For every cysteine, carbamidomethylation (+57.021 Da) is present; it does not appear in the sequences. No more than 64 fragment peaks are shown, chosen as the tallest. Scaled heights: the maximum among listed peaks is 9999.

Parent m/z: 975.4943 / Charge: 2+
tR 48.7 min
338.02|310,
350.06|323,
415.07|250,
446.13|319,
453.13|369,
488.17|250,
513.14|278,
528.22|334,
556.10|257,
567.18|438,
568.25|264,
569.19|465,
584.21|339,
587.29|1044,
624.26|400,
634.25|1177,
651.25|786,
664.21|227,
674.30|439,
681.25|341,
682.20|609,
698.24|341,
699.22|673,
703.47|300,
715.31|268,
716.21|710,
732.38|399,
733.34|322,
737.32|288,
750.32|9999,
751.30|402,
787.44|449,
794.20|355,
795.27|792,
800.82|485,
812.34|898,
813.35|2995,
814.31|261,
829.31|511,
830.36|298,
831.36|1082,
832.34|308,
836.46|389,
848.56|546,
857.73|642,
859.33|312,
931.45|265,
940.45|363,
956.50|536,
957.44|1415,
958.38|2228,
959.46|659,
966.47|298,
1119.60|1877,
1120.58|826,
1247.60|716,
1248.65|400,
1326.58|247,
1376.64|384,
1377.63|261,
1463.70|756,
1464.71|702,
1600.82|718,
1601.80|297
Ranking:
- VHIHSEQPGEVLTYGQR (0.99)
Modifications: none
Calculated mass: 1948.9755 Da
Precursor error: -0.8 ppm
Bonds covered: 8 of 16
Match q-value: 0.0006
Peak identities:
624.26	y5
737.32	y6
836.46	y7
1119.60	y10
1247.60	y11
1376.64	y12
1463.70	y13
732.38	y13^2
1600.82	y14
350.06	b3
703.47	b6
831.36	b7
1326.58	b12
813.35	b7-18
957.44	a9
966.47	precursor-18^2
832.34	b7 M+1
1120.58	y10 M+1
1248.65	y11 M+1
1377.63	y12 M+1
1464.71	y13 M+1
1601.80	y14 M+1

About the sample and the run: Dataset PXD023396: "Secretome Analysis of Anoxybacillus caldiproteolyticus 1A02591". organism=Thermaerobacillus caldiproteolyticus. Conditions of this sample: strain: 1A02591; material: culture supernatant (secretome); medium: casein medium (0.3% casein, 0.2% yeast extract, artificial seawater, pH 7.5); time: 12 h growth at 55°C; extract: TCA/acetone precipitated proteins, trypsin digest; genome: JAEILW000000000. Enzyme: trypsin. Instrument and fragmentation method: LTQ Orbitrap Elite, CID. Fragment tolerance: 0.5 m/z.